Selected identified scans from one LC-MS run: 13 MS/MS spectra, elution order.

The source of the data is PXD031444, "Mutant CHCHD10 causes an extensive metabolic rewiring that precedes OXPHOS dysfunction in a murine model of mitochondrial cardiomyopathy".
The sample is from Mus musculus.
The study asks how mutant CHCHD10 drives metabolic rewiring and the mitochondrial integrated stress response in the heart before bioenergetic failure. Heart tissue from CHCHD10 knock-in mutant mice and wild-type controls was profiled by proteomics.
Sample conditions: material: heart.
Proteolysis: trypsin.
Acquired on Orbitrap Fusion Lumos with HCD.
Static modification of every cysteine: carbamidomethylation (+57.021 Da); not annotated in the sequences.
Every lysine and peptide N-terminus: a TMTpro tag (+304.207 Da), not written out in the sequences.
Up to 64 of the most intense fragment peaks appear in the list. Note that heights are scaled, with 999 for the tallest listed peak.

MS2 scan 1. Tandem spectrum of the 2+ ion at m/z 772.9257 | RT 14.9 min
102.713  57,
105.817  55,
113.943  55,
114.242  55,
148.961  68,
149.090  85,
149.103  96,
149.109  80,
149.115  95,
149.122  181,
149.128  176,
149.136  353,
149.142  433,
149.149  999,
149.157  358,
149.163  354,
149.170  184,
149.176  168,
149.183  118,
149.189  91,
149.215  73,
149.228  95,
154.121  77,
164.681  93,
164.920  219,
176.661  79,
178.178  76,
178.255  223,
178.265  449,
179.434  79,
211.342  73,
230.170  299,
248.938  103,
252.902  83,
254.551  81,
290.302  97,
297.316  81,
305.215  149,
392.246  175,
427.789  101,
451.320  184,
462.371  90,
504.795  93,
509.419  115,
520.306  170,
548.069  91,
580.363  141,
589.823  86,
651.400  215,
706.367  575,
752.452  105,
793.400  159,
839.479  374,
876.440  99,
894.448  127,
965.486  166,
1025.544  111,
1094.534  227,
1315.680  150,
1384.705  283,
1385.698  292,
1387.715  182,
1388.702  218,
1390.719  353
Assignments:
451.320 y1
580.363 y2
651.400 y3
752.452 y4
839.479 y5
1025.544 y7
392.246 b1
520.306 b2
706.367 b4
793.400 b5
894.448 b6
965.486 b7
1094.534 b8
876.440 b6-H2O
305.215 cleaved tag
Rank 1: SQADSTAEK, almost certain

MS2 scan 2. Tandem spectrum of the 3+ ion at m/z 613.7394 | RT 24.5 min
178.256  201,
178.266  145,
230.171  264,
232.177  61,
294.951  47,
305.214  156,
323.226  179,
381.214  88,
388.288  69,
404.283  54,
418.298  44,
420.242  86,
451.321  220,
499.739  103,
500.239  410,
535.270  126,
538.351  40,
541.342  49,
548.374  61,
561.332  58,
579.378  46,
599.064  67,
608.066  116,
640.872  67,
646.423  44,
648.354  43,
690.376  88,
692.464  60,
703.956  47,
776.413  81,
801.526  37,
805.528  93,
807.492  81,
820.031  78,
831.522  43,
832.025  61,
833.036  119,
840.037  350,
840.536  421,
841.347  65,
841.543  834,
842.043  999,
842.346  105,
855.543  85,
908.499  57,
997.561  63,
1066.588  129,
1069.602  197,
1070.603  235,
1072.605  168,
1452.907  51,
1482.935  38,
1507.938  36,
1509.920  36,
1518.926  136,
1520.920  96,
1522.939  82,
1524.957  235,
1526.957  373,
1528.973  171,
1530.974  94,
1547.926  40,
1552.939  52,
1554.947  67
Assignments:
451.321 y1
548.374 y2
801.526 y4
418.298 b1
646.423 b6 2+
608.066 precursor-NH3 3+
305.214 cleaved tag
Rank 1: LKSTPRPK, highly likely

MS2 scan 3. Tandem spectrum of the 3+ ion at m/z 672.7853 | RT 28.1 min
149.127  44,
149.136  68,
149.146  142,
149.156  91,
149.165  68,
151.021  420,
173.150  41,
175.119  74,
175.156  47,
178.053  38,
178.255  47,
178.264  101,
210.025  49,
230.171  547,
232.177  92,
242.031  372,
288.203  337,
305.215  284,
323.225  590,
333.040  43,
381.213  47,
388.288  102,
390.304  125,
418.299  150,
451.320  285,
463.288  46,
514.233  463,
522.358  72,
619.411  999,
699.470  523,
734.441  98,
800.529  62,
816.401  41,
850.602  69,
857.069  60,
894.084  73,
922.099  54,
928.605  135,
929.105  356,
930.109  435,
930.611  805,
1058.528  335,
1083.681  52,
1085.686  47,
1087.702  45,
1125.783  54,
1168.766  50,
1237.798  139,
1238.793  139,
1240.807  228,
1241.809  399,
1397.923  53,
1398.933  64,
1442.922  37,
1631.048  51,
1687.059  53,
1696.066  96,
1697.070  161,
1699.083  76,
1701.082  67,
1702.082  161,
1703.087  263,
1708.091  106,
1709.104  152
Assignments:
451.320 y1
522.358 y2
619.411 y3
734.441 y4
418.299 b1
850.602 b2
1397.923 b4
699.470 b4 2+
390.304 a1
305.215 cleaved tag
1398.933 b4 13C
Rank 1: IKKDPAK, highly likely; alternatively LKKDPAK, less likely

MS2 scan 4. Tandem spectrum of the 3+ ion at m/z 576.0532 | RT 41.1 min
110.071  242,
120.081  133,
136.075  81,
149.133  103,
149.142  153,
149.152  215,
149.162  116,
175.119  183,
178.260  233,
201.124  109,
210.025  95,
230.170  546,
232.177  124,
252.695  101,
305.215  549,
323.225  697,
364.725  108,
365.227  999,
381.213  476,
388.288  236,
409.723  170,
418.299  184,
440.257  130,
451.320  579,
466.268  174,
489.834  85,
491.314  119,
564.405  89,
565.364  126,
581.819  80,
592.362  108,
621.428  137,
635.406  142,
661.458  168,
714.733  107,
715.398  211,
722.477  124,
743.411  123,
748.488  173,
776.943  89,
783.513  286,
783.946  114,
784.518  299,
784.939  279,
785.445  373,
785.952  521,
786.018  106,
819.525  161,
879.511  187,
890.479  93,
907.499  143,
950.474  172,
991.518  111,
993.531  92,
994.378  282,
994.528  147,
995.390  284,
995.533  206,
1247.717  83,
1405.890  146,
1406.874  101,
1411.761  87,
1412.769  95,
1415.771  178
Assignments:
451.320 y1
564.405 y2
661.458 y3
748.488 y4
418.299 b1
489.834 b3 2+
305.215 cleaved tag
Rank 1: LKQSPLK, highly likely

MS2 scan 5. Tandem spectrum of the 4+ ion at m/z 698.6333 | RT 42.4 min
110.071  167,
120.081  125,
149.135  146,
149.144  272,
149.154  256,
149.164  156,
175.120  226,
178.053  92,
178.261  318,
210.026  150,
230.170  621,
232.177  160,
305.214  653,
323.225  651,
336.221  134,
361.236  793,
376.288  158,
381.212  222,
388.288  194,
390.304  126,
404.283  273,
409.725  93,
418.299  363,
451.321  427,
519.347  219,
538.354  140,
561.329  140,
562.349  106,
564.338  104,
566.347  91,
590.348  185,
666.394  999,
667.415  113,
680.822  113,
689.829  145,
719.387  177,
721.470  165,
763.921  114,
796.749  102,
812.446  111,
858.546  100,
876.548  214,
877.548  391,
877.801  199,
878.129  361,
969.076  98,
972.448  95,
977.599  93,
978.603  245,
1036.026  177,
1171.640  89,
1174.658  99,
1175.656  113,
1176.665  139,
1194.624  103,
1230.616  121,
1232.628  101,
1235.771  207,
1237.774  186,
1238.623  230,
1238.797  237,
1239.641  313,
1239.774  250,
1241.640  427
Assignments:
451.321 y1
721.470 y3
361.236 y3 2+
1194.624 y15 2+
796.749 y15 3+
404.283 b1
590.348 b3
719.387 b4
1036.026 b13 2+
376.288 a1
562.349 a3
120.081 F immonium
305.214 cleaved tag
Rank 1: VGEEFEEDNKGLDNRK, highly likely

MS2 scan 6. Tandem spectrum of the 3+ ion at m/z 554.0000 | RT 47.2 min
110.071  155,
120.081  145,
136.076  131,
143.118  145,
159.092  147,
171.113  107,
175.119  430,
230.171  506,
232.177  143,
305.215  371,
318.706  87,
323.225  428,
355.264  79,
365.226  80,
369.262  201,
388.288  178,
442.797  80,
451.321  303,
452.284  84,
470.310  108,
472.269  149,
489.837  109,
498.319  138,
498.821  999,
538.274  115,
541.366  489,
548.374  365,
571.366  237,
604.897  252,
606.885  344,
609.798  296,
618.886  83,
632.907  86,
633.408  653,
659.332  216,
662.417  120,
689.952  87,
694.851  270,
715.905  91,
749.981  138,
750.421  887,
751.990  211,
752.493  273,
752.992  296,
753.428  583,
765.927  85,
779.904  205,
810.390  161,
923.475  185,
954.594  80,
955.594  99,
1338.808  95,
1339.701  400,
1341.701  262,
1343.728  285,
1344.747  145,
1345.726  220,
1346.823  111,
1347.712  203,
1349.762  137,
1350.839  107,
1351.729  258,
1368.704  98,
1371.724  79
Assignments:
175.119 y1
810.390 y7
923.475 y8
369.262 b1 2+
489.837 b4 2+
571.366 b5 2+
606.885 b6 2+
136.076 Y immonium
159.092 W immonium
305.215 cleaved tag
Rank 1: KLGAYAWSR, highly likely

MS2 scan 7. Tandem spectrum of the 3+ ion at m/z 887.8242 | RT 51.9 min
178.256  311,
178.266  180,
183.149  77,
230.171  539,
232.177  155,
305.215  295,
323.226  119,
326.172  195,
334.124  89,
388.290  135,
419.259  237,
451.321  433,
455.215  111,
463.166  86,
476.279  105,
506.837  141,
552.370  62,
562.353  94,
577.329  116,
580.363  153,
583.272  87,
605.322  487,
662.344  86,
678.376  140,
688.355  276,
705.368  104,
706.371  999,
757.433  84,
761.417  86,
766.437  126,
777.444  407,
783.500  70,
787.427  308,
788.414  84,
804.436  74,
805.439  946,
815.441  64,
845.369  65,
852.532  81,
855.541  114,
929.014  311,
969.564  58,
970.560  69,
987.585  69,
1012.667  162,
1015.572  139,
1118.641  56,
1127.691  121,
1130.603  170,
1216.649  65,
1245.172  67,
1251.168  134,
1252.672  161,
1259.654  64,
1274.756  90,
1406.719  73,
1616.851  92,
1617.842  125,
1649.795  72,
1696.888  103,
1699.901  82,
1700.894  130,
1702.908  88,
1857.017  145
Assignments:
451.321 y1
580.363 y2
1012.667 y3
506.837 y3 2+
1127.691 y4
1274.756 y5
766.437 y7 2+
1857.017 y10
929.014 y10 2+
419.259 b1
476.279 b2
605.322 b3
706.371 b4
805.439 b5
1015.572 b7
1130.603 b8
1259.654 b9
1649.795 b12
562.353 y2-H2O
757.433 y7-H2O 2+
815.441 y8-NH3 2+
688.355 b4-H2O
787.427 b5-H2O
788.414 b5-NH3
577.329 a3
678.376 a4
777.444 a5
987.585 a7
326.172 int. PID
455.215 int. PIDE
583.272 int. PIDEQ
305.215 cleaved tag
Rank 1: NGETVPIDEQFDKEK, almost certain

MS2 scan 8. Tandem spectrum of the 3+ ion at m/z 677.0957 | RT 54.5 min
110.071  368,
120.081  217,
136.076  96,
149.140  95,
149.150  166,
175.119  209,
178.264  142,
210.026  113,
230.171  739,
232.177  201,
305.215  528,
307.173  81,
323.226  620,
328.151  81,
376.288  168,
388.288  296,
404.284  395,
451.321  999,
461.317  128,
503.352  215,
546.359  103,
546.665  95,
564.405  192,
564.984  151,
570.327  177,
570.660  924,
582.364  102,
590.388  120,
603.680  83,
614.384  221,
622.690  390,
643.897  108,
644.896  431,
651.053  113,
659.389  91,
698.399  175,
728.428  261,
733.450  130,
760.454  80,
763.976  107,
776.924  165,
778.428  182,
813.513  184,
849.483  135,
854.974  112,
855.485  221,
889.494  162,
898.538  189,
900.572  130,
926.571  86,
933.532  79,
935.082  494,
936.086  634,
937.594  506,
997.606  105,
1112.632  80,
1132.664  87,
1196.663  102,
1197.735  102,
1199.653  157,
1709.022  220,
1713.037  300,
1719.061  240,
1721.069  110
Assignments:
451.321 y1
564.405 y2
763.976 y8 2+
813.513 y9 2+
404.284 b1
503.352 b2
590.388 b3
733.450 b8 2+
376.288 a1
305.215 cleaved tag
Rank 1: VVSLSEKNLK, highly likely

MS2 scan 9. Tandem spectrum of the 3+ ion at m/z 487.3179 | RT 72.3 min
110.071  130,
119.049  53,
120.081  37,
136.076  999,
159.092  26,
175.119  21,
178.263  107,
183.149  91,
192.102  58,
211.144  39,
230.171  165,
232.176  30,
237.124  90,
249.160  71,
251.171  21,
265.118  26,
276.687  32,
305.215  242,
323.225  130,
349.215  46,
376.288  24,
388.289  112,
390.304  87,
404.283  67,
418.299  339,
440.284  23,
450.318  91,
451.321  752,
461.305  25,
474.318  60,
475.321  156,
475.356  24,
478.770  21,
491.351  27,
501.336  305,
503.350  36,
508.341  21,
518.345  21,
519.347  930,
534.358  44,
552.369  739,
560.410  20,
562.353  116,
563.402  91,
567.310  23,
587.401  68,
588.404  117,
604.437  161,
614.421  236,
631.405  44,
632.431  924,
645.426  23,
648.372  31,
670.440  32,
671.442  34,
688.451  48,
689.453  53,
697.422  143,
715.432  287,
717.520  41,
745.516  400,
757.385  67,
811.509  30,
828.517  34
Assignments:
451.321 y1
552.369 y2
276.687 y2 2+
715.432 y3
828.517 y4
418.299 b1
519.347 b2
632.431 b3
745.516 b4
534.358 y2-H2O
697.422 y3-H2O
349.215 y3-H2O 2+
501.336 b2-H2O
614.421 b3-H2O
390.304 a1
491.351 a2
604.437 a3
717.520 a4
237.124 int. YT-CO
265.118 int. YT
136.076 Y immonium
305.215 cleaved tag
Rank 1: LTILYTK, almost certain

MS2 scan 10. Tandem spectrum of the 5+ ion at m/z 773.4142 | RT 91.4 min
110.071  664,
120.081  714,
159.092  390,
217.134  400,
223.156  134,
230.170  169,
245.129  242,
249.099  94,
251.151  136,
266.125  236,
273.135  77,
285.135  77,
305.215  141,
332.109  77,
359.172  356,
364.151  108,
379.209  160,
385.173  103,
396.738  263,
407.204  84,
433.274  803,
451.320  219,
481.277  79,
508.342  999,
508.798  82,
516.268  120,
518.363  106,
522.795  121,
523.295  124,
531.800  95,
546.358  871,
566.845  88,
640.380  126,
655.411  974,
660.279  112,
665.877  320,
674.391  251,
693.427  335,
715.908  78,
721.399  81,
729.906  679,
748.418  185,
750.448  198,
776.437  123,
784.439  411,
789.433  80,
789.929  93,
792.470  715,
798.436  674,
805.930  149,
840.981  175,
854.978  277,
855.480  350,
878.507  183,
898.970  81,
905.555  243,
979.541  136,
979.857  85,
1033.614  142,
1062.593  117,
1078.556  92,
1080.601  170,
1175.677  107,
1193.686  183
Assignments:
451.320 y1
508.342 y2
655.411 y3
792.470 y4
396.738 y4 2+
905.555 y5
1033.614 y6
566.845 y7 2+
640.380 y8 2+
748.418 y10 2+
805.930 y11 2+
898.970 y12 2+
433.274 b1
546.358 b2
693.427 b3
750.448 b4
878.507 b5
1080.601 b7
1193.686 b8
665.877 b9 2+
729.906 b10 2+
798.436 b11 2+
854.978 b12 2+
508.798 y6-NH3 2+
1062.593 b7-H2O
1175.677 b8-H2O
721.399 b10-NH3 2+
789.433 b11-H2O 2+
789.929 b11-NH3 2+
518.363 a2
217.134 int. PF-CO
223.156 int. IH-CO
245.129 int. PF
251.151 int. IH
266.125 int. HQ
285.135 int. HF
332.109 int. DSE
359.172 int. PFN
364.151 int. SEF
379.209 int. IHQ
516.268 int. IHQH
660.279 int. PFNWD
110.071 H immonium
120.081 F immonium
159.092 W immonium
305.215 cleaved tag
855.480 b12 2+ 13C
Rank 1: QIFGQTTIHQHIPFNWDSEFVQLHFGK, almost certain

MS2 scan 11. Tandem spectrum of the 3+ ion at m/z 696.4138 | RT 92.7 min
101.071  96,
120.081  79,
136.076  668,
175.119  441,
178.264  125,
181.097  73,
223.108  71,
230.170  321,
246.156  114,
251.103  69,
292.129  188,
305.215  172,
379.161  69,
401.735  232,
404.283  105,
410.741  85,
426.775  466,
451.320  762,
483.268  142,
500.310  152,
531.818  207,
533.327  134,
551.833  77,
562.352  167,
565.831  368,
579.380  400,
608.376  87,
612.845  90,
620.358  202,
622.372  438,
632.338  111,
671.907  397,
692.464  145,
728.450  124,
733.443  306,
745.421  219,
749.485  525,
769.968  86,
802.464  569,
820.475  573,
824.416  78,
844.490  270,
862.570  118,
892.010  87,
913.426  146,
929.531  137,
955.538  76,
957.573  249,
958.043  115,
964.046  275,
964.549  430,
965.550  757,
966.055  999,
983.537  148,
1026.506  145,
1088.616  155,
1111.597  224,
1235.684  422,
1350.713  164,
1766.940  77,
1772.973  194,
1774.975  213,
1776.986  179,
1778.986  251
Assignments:
175.119 y1
632.338 y5
745.421 y6
844.490 y7
957.573 y8
1088.616 y9
1235.684 y10
1350.713 y11
426.775 b2 2+
500.310 b3 2+
565.831 b4 2+
622.372 b5 2+
671.907 b6 2+
728.450 b7 2+
769.968 b8-H2O 2+
120.081 F immonium
305.215 cleaved tag
Rank 1: KDFMIVLTNLER, almost certain

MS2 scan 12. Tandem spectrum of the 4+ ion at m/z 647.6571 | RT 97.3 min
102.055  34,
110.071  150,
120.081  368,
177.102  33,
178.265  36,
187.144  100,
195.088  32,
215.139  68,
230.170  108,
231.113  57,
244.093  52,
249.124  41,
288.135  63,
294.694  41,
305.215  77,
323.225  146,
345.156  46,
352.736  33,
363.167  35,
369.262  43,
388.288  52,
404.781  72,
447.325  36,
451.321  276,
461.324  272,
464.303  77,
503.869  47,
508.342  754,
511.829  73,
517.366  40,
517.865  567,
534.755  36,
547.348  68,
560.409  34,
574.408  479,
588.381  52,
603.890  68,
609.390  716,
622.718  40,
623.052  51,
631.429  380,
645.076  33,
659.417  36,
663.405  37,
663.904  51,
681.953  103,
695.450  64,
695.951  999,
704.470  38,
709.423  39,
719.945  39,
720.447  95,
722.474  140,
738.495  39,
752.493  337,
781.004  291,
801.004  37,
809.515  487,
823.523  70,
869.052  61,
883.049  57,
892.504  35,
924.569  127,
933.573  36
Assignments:
451.321 y1
508.342 y2
609.390 y3
722.474 y4
823.523 y5
369.262 b1 2+
404.781 b2 2+
461.324 b3 2+
517.865 b4 2+
574.408 b5 2+
631.429 b6 2+
695.951 b7 2+
752.493 b8 2+
781.004 b9 2+
809.515 b10 2+
883.049 b11 2+
933.573 b12 2+
704.470 y4-H2O
352.736 y4-H2O 2+
801.004 b10-NH3 2+
924.569 b12-H2O 2+
187.144 int. TL-CO
215.139 int. TL
231.113 int. FT-H2O
244.093 int. NE
249.124 int. FT
363.167 int. GGFT
102.055 E immonium
120.081 F immonium
305.215 cleaved tag
Rank 1: KALLLNELGGFTLTGK, almost certain

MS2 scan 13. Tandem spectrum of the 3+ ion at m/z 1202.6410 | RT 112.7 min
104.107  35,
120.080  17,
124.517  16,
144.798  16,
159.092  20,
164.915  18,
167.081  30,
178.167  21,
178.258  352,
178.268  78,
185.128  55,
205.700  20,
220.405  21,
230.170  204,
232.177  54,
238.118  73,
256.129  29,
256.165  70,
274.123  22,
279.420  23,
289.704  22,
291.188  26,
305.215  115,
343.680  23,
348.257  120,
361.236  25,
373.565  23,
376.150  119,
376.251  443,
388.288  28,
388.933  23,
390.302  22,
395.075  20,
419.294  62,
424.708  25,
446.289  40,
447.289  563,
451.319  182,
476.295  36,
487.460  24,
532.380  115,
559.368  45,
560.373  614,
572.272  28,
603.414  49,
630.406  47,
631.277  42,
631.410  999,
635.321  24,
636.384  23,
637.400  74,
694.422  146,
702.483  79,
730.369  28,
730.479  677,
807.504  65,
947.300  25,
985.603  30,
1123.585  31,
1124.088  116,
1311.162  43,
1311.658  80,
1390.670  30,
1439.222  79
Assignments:
451.319 y1
637.400 y2
694.422 y3
807.504 y4
1123.585 y16 2+
1311.162 y19 2+
376.251 b1
447.289 b2
560.373 b3
631.410 b4
730.479 b5
985.603 b8
348.257 a1
419.294 a2
532.380 a3
603.414 a4
702.483 a5
185.128 int. AI
238.118 int. PSA-H2O
256.129 int. PSA
256.165 int. AIA
274.123 int. CL
376.150 int. PYD
631.277 int. PSAPYD
120.080 F immonium
159.092 W immonium
305.215 cleaved tag
1311.658 y19 2+ 13C
Rank 1: AAIAVPSAPYDITCLESFRDSMVLGWK, highly likely